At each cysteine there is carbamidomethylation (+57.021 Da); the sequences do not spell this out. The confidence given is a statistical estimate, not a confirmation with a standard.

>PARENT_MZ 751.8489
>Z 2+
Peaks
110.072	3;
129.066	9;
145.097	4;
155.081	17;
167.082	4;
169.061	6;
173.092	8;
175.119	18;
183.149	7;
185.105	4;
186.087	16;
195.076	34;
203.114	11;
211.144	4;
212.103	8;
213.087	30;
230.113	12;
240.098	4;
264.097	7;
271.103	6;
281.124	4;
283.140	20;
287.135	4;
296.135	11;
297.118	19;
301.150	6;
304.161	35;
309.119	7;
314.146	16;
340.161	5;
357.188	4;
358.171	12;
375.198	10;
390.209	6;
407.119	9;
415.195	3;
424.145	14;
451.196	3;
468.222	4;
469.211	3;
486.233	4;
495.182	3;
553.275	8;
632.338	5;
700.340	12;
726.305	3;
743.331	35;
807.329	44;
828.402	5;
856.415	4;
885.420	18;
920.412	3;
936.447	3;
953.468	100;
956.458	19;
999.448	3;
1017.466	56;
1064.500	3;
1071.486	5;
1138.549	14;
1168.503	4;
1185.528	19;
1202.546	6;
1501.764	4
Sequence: ATQGQPLPSGM[+15.9949]DER (0.99)
Formula: C60H99N19O24S
Share of listed intensity explained: 57%
Backbone bonds with an ion: 8 of 13
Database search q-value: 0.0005
Measured neutral mass: 1501.683 Da
Order taken from the database: A1-T2, P8-D12
Matched peaks:
a2: 145.097
b2-H2O: 155.081
b2: 173.092
y1: 175.119
b3-H2O: 283.140
y2-NH3: 287.135
b3: 301.150
y2: 304.161
internal-QGQ: 314.146
b4-H2O: 340.161
b4: 358.171
internal-SGM[+15.9949]D: 407.119
internal-TQGQ: 415.195
b5-H2O: 468.222
b5: 486.233
p-NH3++: 743.331
y7: 807.329
y8-CH4SO: 856.415
y8: 920.412
y9-CH4SO: 953.468
y9-H2O: 999.448
y9: 1017.466
y11-CH4SO: 1138.549
y11-NH3: 1185.528
y11: 1202.546

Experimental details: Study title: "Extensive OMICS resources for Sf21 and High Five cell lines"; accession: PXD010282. Organisms in this study: Spodoptera frugiperda and Trichoplusia ni. Experimental condition: strain: Sf21; material: cells; extract: tryptic peptides, high pH reversed-phase prefractionated; method: MaxQuant Andromeda peak list, HCD FTMS. enzyme=trypsin. The peak lists were processed by MaxQuant, which moves fragments of known charge to their 1+ m/z.